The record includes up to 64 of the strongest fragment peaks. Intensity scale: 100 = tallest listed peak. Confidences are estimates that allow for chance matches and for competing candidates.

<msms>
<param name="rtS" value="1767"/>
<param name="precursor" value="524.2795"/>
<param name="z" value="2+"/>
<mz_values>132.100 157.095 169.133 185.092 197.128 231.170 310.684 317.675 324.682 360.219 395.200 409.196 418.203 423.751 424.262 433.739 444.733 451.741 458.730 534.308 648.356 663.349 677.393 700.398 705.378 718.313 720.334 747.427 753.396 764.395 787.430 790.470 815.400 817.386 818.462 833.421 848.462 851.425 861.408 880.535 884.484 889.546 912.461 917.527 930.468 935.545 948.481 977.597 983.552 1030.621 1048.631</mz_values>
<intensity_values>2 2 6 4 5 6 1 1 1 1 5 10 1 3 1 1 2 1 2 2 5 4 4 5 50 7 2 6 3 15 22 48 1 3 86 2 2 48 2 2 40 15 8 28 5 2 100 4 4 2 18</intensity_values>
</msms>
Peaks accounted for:
132.100  y1
231.170  y2
534.308  y4
663.349  y5
764.395  y6
851.425  y7
948.481  y8
197.128  b2
817.386  b7
409.196  b7++
458.730  b8++
700.398  y6-CH4SO
787.430  y7-CH4SO
833.421  y7-H2O
884.484  y8-CH4SO
930.468  y8-H2O
169.133  a2
718.313  int PSTERM[Oxidation]
Peptide: VPSTERM[Oxidation]VL (confidence 99%)
Modifications: oxidation on M7 | Molecular formula: C44H78N12O15S | Theoretical neutral mass: 1046.5430 Da | Error: +1.4 ppm | Share of listed intensity explained: 47% | Backbone bonds with an ion: 7 of 8 | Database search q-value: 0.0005 | Protein match: Nucleolar transcription factor 1 (UBTF, P17480) | Protein positions: 319-327 | Protein's organism: Homo sapiens | Observed mass: 1046.544 Da | Order not fixed by the main ion series: R6-M7

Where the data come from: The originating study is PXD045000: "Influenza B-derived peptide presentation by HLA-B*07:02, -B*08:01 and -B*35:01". The sample was obtained from Homo sapiens. Recorded for this sample: strain: C1R.B*07:02; material: B-lymphoblastoid cells; genotype: transfected with HLA-B*07:02; treatment: uninfected; extract: HLA class I peptides immunopurified with W6/32 antibody; fraction: pool 7. Protease treatment was omitted before the peptides were measured. Instrument of acquisition: Q Exactive.